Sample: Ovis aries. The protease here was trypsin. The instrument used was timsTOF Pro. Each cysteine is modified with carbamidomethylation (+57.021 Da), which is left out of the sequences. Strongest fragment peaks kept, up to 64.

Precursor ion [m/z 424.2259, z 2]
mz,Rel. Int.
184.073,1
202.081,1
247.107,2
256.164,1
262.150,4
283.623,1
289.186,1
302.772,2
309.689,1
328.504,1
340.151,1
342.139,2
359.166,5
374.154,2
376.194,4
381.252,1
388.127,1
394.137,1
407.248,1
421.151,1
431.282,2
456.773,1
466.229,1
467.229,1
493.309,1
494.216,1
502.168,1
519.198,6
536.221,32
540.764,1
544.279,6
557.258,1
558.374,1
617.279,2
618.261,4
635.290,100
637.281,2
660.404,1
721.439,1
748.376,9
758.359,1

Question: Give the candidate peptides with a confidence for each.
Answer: VIVCNSR
Est. probability: 99%

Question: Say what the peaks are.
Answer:
184.073,int(NS-H2O)
202.081,int(NS)
262.150,y2
359.166,y3-NH3
376.194,y3
519.198,y4-NH3
536.221,y4
617.279,y5-H2O
618.261,y5-NH3
635.290,y5
748.376,y6

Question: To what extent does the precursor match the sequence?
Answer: The error is -1.1 ppm, given a calculated m/z of 424.2264.

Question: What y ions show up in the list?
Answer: y2, y3, y4, y5 and y6.